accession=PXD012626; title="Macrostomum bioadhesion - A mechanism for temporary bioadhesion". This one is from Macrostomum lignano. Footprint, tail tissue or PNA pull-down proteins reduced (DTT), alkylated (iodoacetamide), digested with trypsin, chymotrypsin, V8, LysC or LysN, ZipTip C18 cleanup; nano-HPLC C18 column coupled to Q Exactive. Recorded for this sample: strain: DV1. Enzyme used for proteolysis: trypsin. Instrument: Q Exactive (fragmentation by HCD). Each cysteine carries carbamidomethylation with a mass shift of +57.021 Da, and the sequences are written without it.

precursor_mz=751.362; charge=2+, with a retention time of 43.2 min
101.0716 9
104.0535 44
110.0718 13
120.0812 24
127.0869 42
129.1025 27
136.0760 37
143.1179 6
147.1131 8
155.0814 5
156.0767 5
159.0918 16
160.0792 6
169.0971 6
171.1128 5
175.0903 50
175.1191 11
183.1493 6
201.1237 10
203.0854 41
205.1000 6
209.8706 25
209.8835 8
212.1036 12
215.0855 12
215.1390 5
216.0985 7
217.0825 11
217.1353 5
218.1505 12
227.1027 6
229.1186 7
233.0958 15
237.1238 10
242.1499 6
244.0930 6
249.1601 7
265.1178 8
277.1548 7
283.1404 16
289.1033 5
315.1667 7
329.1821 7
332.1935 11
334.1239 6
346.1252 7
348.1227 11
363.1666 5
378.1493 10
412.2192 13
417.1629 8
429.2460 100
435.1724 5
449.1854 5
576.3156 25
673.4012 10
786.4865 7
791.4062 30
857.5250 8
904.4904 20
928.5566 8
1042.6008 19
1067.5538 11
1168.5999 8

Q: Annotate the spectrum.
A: 147.1131 y1+ | 218.1505 y2+ | 332.1935 y3+ | 429.2460 y4+ | 576.3156 y5+ | 791.4062 y7+ | 904.4904 y8+ | 1067.5538 y9+ | 1168.5999 y10+ | 203.0854 b2+ | 334.1239 b3+ | 435.1724 b4+ | 129.1025 y1-H2O+ | 201.1237 y2-NH3+ | 315.1667 y3-NH3+ | 412.2192 y4-NH3+ | 417.1629 b4-H2O+ | 175.0903 a2+ | 205.1000 internal MT-CO | 212.1036 internal PN | 215.0855 internal MT-H2O | 216.0985 internal SQ | 233.0958 internal MT | 237.1238 internal TY-CO | 249.1601 internal YL-CO | 265.1178 internal TY | 277.1548 internal YL | 283.1404 internal PNA | 329.1821 internal LSQ | 363.1666 internal SQF | 101.0716 imm Q | 104.0535 imm M | 120.0812 imm F | 136.0760 imm Y

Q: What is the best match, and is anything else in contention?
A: AMMTYLSQFPNAK [99%]

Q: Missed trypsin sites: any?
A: There are none.

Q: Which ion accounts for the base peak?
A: The peak at m/z 429.2460 belongs to y4+, i.e. the last 4 residues (PNAK), charge 1+.

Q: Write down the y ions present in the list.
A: y1, y2, y3, y4, y5, y7, y8, y9 and y10.